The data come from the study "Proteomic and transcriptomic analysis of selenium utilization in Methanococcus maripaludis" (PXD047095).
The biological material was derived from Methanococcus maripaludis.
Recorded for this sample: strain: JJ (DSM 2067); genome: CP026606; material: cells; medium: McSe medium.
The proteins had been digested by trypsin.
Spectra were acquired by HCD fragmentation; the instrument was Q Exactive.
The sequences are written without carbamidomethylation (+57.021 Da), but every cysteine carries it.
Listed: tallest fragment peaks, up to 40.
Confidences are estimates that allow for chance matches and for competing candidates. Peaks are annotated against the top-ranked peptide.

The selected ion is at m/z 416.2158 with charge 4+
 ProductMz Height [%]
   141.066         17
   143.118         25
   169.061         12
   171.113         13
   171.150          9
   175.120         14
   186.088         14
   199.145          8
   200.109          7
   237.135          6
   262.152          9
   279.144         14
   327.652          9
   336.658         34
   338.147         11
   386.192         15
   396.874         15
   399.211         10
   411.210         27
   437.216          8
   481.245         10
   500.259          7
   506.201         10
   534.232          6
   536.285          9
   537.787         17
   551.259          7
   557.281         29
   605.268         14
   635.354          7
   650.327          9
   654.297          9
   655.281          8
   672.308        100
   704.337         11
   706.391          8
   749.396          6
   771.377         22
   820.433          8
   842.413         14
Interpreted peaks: 672.308: y6, 336.658: y6(2+), 557.281: y5, 143.118: int VA-28, 771.377: y7, 386.192: y7(2+), 175.120: y1, 842.413: y8, 605.268: b6-17, 186.088: b2, 279.144: y5(2+), 171.113: int VA, 169.061: b2-17, 338.147: int AEH, 704.337: b7-17, 399.211: y3, 506.201: b5-17, 262.152: y2, 171.150: int VV-28, 327.652: y6-18(2+), 654.297: y6-18, 655.281: y6-17, 437.216: int AEHV, 820.433: b8, 199.145: int VV, 200.109: y3(2+), 500.259: y4, 237.135: int HV
Rank 1: ANAEHVVVAVDGTHSR (99%)
Mods: none | Chemical formula: C69H112N24O24 | Calculated mass: 1660.8281 Da | Matched intensity: 76% | Bonds covered: 9 of 15 | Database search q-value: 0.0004 | Order not fixed by the main ion series: A1-N2, A3-V8